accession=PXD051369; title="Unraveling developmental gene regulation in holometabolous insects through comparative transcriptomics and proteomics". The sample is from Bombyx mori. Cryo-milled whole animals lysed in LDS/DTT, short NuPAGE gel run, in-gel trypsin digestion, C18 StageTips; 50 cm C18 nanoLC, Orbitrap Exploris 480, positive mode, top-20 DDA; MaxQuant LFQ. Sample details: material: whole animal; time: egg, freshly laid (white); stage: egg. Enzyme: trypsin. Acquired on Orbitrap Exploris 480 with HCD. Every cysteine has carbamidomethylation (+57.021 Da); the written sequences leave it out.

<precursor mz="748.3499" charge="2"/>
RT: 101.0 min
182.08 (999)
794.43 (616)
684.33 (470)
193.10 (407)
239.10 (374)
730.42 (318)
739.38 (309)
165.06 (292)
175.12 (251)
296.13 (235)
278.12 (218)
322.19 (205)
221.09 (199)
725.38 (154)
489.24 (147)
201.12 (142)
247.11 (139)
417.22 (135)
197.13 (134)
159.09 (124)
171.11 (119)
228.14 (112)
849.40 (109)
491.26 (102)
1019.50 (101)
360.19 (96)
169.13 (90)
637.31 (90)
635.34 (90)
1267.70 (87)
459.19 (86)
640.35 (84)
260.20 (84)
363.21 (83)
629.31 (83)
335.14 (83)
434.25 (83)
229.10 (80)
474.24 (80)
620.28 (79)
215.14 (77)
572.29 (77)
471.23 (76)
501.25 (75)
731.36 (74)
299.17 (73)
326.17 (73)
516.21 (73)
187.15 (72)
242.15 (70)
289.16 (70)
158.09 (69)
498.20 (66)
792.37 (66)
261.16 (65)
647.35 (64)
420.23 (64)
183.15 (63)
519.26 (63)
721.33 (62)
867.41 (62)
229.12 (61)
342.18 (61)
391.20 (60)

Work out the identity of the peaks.
182.08 = y1, 239.10 = y2, 296.13 = y3, 278.12 = y3-18, 221.09 = y2-18, 228.14 = int. GLG, 849.40 = b10-18, 491.26 = a6, 1019.50 = b12-18, 459.19 = y4, 629.31 = b8-18, 335.14 = int. GYGG, 572.29 = b7-18, 501.25 = b6-18, 299.17 = b4, 516.21 = y5, 242.15 = b3, 792.37 = b9-18, 519.26 = b6, 867.41 = b10, 391.20 = int. GLGY

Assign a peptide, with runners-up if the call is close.
  AGLGYGAGYGLGYGGY, probability 99%

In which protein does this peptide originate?
Chorion class B (BmCho-123, A0A0K2S3R4), residues 132 to 147; number of other genes with the same peptide: 1.

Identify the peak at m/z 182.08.
What appears at m/z 182.08 is y1, namely the last residue (Y), charge 1+.

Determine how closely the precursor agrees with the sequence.
The m/z should be 748.3462 in theory, so the error is +4.9 ppm.